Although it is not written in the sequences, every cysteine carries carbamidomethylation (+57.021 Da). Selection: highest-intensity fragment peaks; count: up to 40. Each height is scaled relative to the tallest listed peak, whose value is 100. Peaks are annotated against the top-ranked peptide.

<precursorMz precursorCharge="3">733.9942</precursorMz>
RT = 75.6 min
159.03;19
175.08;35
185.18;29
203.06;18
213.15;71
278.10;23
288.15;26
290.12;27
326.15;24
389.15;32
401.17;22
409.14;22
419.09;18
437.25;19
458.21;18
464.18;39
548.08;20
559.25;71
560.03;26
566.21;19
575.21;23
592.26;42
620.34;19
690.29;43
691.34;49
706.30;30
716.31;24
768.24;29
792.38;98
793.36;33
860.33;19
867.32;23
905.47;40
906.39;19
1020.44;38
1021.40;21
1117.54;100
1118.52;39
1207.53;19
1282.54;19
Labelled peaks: 278.10 -> y2; 464.18 -> y3; 592.26 -> y4; 691.34 -> y5; 792.38 -> y6; 905.47 -> y7; 1020.44 -> y8; 1117.54 -> y9; 559.25 -> y9^2+; 203.06 -> b2; 768.24 -> b6; 867.32 -> b7; 575.21 -> y4-NH3; 175.08 -> a2; 860.33 -> b15-H2O^2+ or b15-NH3^2+; 159.03 -> immonium W; 793.36 -> y6 isotope; 906.39 -> y7 isotope; 1021.40 -> y8 isotope; 1118.52 -> y9 isotope
Candidate: AMFECEVSEPDITVQWMK (near certain)
PTMs: only the fixed ones
Monoisotopic mass: 2198.9686 Da
Precursor mass error: -3.6 ppm
Explained intensity: 60%
Protein: Titin (TTN, Q8WZ42)
Position in protein: 3075-3092
Order not fixed by the main ion series: A1-M2, F3-E6, S8-E9, M17-K18

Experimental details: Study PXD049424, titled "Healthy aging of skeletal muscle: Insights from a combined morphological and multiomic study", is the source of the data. This sample is of Homo sapiens origin. Experimental condition: material: skeletal muscle biopsy; clinical group: healthy (no neuromuscular disorder); extract: whole tissue protein lysate, tryptic digest. Digestion enzyme: trypsin. The spectra come from Orbitrap Fusion Lumos, and fragmentation was by HCD. Fragment masses are of low resolution, good to about 0.5 m/z.